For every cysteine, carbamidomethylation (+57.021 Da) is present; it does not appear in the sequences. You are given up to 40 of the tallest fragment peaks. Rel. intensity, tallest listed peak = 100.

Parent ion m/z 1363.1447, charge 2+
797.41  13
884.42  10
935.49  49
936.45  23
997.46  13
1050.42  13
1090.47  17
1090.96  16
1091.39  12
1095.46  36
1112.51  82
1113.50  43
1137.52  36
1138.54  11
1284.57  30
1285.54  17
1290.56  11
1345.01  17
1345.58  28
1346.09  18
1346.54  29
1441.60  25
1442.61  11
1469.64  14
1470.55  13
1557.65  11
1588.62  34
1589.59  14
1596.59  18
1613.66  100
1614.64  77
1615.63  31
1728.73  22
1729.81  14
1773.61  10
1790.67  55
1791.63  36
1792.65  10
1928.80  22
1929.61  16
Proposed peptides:
1. IGIFDNHSLDGSNAFSDFGTNALNAK (90%)
PTMs: none
Precursor error: -1.1 ppm
Cleavages seen: 10 of 25
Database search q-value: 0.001
Protein's organism: Acidithiobacillus caldus
Order not fixed by the main ion series: I1-D5, N6-H7, G11-S12, N13-A14, F18-K26
Ion assignments: 797.41 = b7, 884.42 = b8, 935.49 = y9, 936.45 = y9 iso1, 997.46 = b9, 1050.42 = y10, 1090.47 = y21++, 1095.46 = b10-NH3, 1112.51 = b10, 1113.50 = b10 iso1, 1137.52 = y11, 1138.54 = y11 iso1, 1284.57 = y12, 1285.54 = y12 iso1, 1441.60 = b14, 1442.61 = b14 iso1, 1469.64 = y14, 1470.55 = y14 iso1, 1588.62 = b15, 1589.59 = b15 iso1, 1596.59 = y16-NH3, 1613.66 = y16, 1614.64 = y16 iso1, 1728.73 = y17, 1729.81 = y17 iso1, 1790.67 = b17, 1791.63 = b17 iso1, 1928.80 = y19, 1929.61 = y19 iso1

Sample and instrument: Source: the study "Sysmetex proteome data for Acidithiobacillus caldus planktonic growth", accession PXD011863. The sample was prepared from Acidithiobacillus caldus. Experimental condition: material: planktonic cells. Protein cleavage by trypsin. These spectra were measured on LTQ Orbitrap Elite. Fragment masses are of low resolution, good to about 0.5 m/z.